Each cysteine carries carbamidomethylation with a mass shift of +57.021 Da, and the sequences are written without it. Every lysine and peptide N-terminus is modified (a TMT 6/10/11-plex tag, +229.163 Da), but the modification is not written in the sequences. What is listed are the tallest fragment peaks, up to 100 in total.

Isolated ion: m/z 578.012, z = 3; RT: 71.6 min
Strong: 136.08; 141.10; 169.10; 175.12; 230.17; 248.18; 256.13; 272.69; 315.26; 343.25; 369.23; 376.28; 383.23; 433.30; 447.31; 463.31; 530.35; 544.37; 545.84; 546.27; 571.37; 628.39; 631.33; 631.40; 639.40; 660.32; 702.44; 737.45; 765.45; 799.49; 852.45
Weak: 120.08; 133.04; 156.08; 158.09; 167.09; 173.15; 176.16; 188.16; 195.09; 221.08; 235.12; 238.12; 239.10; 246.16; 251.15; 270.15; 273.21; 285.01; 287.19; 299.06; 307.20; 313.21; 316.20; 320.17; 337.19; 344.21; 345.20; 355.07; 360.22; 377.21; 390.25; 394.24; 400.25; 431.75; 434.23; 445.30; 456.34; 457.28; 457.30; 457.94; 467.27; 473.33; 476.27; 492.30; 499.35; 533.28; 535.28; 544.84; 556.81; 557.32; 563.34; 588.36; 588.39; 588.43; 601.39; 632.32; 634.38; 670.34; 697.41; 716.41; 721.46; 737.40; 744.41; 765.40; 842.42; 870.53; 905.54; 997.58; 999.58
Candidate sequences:
- LLDGHPAPASPAK, 0.99
Mods: only the fixed ones; Calculated monoisotopic mass: 1731.0085 Da; Backbone bonds with an ion: 12 of 12; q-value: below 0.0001; From protein: Transmembrane protein 176B (Tmem176b, Q9R1Q6); Protein positions: 244-256; Protein's organism: Mus musculus; Precursor neutral mass: 1731.014 Da
Assignments: b4 (628.39), tag ion (230.17), y3 (544.37), y1 (376.28), b5 (765.45), y6 (799.49), b3 (571.37), b5^2 (383.23), a5 (737.45), y4 (631.40), PA internal (169.10), PA-CO internal (141.10), y5 (702.44), y2 (447.31), b1 (343.25), y3^2 (272.69), PAS internal (256.13), a1 (315.26), b2 (456.34), b7^2 (467.27), b6^2 (431.75), GH-CO internal (167.09), GH internal (195.09), y7 (870.53), y4^2 (316.20), HP internal (235.12), y6^2 (400.25), PAS-H2O internal (238.12), y4-H2O^2 (307.20), PAPA internal (337.19)

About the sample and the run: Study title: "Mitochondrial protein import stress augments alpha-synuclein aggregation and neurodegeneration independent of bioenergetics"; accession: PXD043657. Material from Mus musculus was analysed. Recorded for this sample: material: spinal cord, Triton X-100 insoluble fraction; extract: 0.5% Triton X-100 insoluble fraction. The proteins had been digested by trypsin. The instrument in this experiment was Orbitrap Fusion Lumos.